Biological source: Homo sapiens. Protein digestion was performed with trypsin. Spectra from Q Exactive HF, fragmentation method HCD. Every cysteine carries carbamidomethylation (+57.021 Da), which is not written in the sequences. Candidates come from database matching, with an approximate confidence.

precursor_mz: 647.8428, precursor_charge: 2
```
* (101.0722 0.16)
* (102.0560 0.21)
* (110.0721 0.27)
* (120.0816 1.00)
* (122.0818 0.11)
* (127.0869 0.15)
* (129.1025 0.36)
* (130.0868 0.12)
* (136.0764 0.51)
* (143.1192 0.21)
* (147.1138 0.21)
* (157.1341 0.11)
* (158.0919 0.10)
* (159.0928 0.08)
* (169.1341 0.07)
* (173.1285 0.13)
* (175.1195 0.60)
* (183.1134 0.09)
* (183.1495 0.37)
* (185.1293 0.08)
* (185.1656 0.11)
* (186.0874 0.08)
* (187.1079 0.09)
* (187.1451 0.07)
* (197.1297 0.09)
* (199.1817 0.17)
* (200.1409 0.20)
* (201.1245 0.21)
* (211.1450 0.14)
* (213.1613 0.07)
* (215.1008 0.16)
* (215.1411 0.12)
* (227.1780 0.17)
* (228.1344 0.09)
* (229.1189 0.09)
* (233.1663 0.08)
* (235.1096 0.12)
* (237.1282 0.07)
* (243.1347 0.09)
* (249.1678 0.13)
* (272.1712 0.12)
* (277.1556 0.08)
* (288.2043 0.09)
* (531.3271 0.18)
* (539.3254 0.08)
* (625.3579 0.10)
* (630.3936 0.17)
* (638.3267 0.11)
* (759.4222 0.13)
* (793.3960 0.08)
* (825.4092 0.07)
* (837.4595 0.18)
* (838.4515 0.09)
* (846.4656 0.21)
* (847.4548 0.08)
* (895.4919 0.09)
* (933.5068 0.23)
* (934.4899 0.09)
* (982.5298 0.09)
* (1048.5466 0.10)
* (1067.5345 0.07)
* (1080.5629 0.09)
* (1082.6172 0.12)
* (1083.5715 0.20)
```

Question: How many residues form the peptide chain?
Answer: Length: 12 residues.

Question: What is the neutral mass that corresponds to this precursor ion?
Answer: 1293.671 Da, calculated as (m/z − 1.00728) × 2.

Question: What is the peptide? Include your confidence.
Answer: VDFSSEVTAALR
Probability correct: 0.99

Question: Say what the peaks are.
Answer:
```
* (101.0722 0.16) unassigned
* (102.0560 0.21) immonium E
* (110.0721 0.27) unassigned
* (120.0816 1.00) immonium F
* (122.0818 0.11) unassigned
* (127.0869 0.15) unassigned
* (129.1025 0.36) unassigned
* (130.0868 0.12) unassigned
* (136.0764 0.51) unassigned
* (143.1192 0.21) unassigned
* (147.1138 0.21) unassigned
* (157.1341 0.11) unassigned
* (158.0919 0.10) y1-17
* (159.0928 0.08) unassigned
* (169.1341 0.07) unassigned
* (173.1285 0.13) unassigned
* (175.1195 0.60) y1
* (183.1134 0.09) unassigned
* (183.1495 0.37) unassigned
* (185.1293 0.08) unassigned
* (185.1656 0.11) unassigned
* (186.0874 0.08) unassigned
* (187.1079 0.09) a2
* (187.1451 0.07) unassigned
* (197.1297 0.09) unassigned
* (199.1817 0.17) unassigned
* (200.1409 0.20) unassigned
* (201.1245 0.21) unassigned
* (211.1450 0.14) unassigned
* (213.1613 0.07) unassigned
* (215.1008 0.16) b2
* (215.1411 0.12) unassigned
* (227.1780 0.17) unassigned
* (228.1344 0.09) unassigned
* (229.1189 0.09) unassigned
* (233.1663 0.08) unassigned
* (235.1096 0.12) unassigned
* (237.1282 0.07) unassigned
* (243.1347 0.09) unassigned
* (249.1678 0.13) unassigned
* (272.1712 0.12) unassigned
* (277.1556 0.08) unassigned
* (288.2043 0.09) y2
* (531.3271 0.18) y5
* (539.3254 0.08) unassigned
* (625.3579 0.10) unassigned
* (630.3936 0.17) y6
* (638.3267 0.11) unassigned
* (759.4222 0.13) y7
* (793.3960 0.08) unassigned
* (825.4092 0.07) unassigned
* (837.4595 0.18) unassigned
* (838.4515 0.09) unassigned
* (846.4656 0.21) y8
* (847.4548 0.08) unassigned
* (895.4919 0.09) unassigned
* (933.5068 0.23) y9
* (934.4899 0.09) unassigned
* (982.5298 0.09) unassigned
* (1048.5466 0.10) unassigned
* (1067.5345 0.07) unassigned
* (1080.5629 0.09) y10
* (1082.6172 0.12) unassigned
* (1083.5715 0.20) unassigned
```

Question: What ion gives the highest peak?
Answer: mz=120.0816; ion=immonium F; description=the immonium ion of phenylalanine

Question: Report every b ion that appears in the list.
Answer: b2.

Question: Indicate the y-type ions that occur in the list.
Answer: y1, y2, y5, y6, y7, y8, y9 and y10.